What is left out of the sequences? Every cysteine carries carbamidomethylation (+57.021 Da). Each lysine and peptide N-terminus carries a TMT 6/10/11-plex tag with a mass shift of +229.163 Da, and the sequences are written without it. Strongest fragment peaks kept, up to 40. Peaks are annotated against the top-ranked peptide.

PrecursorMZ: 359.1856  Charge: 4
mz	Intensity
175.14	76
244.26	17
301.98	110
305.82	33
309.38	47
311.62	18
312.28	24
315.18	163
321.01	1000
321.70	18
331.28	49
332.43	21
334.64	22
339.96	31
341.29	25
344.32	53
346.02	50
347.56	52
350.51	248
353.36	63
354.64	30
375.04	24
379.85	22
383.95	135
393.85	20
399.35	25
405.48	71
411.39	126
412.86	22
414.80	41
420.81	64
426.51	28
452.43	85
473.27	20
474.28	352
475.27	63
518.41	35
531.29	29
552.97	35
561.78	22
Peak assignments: y1 +R (175.14) | y2 +H (312.28) | y3 +S (399.35) | y6^2+ +RPN (383.95) | y8^3+ +GH (321.01) | b2 +ED (474.28) | b3 +G (531.29) | a1 (331.28) | y7^3+ or b6-H2O^3+ (301.98) | y8-H2O^3+ or y8-NH3^3+ (315.18) | y7^2+ or b6-H2O^2+ (452.43) | b2 isotope (475.27)
Putative peptide: EDGHRPNSHR - very likely, 95%
Formula: C55[13C]4H93N22[15N]O19 | Calculated monoisotopic mass: 1432.7123 Da | Error: +0.7 ppm | Explained intensity: 63% | Bonds covered: 6 of 9 | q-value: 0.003 | Stretches of unproven order: E1-D2, R5-N7

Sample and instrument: Sample: Homo sapiens. Proteins were cut into peptides with trypsin. Spectra from Orbitrap Fusion Lumos, fragmentation method CID. Expect fragment mass errors of up to 0.5 m/z.